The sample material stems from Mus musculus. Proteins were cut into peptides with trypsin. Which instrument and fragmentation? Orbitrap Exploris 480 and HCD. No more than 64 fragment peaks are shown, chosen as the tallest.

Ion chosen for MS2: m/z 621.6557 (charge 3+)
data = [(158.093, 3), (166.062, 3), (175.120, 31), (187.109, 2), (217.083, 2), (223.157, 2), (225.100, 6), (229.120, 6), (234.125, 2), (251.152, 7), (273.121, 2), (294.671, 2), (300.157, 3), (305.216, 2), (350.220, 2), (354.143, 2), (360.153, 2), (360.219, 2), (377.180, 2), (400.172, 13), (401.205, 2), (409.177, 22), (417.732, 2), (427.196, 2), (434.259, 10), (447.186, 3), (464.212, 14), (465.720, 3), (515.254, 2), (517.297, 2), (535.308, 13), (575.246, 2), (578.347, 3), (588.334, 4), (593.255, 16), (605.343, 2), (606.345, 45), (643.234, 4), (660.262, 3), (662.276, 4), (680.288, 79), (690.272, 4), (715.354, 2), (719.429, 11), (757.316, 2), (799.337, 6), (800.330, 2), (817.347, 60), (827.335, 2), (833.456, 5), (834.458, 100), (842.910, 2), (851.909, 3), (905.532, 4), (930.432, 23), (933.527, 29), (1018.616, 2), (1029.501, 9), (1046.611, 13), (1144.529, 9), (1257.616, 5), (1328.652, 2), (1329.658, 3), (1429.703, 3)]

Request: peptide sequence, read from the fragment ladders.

Neutral precursor mass: 1861.945 Da, from m/z 621.6557 at charge 3+.

y ions in order from the C-terminus, measured from water plus a proton (19.018):
y1 175.120: +156.102 = R
y3 377.180: +202.060 = tentatively A + M, or C + V, or D + S, order unknown
y4 464.212: +87.032 = S
y5 593.255: +129.043 = E
y6 680.288: +87.033 = S
y7 817.347: +137.059 = H
y8 930.432: +113.085 = L/I
y9 1029.501: +99.069 = V
y10 1144.529: +115.028 = D
y11 1257.616: +113.087 = L/I
y12 1328.652: +71.036 = A
y13 1429.703: +101.051 = T
From the last y ion up to MH+: 433.25 = E with the terminal +304.21

b series | from N-terminus | start H+ (1.007):
b1 434.259: +433.252 = E with the terminal +304.21
b2 535.308: +101.049 = T
b3 606.345: +71.037 = A
b4 719.429: +113.084 = L/I
b5 834.458: +115.029 = D
b6 933.527: +99.069 = V
b7 1046.611: +113.084 = L/I

These singly charged ions give only part of the sequence: (tmtpro)-ETALDVLHSES(202.060 Da)R. L = Leu or Ile.

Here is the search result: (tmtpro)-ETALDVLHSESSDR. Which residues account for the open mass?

202.060 Da is SD, whose residues add up to 202.059.
Its calculated mass is 1861.934 Da, and the precursor gives 1861.945.

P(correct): 0.99
Fragment ions:
- b5, 834.458
- y6, 680.288
- y7, 817.347
- b3, 606.345
- y1, 175.120
- b6, 933.527
- y8, 930.432
- y7++, 409.177
- y5, 593.255
- y4, 464.212
- b7, 1046.611
- b2, 535.308
- y7-H2O++, 400.172
- b4, 719.429
- b1, 434.259
- y9, 1029.501
- y10, 1144.529
- int(LH), 251.152
- y7-H2O, 799.337
- int(HS), 225.100
- int(LD), 229.120
- y11, 1257.616
- a6, 905.532
- y6-H2O, 662.276
- b3-H2O, 588.334
- int(ALD), 300.157
- y1-NH3, 158.093
- y13, 1429.703
- y8++, 465.720
- a3, 578.347
- y12 iso1, 1329.658
- y4-NH3, 447.186
- y9++, 515.254
- y2-NH3, 273.121
- y5-H2O, 575.246
- tag ion, 305.216
- int(SE), 217.083
- a7, 1018.616
- y12, 1328.652
- int(LH-CO), 223.157
- b2-H2O, 517.297
- y3, 377.180
- y13++, 715.354
- int(TALD), 401.205
- int(HSE), 354.143
- int(VLH), 350.220
- y3-NH3, 360.153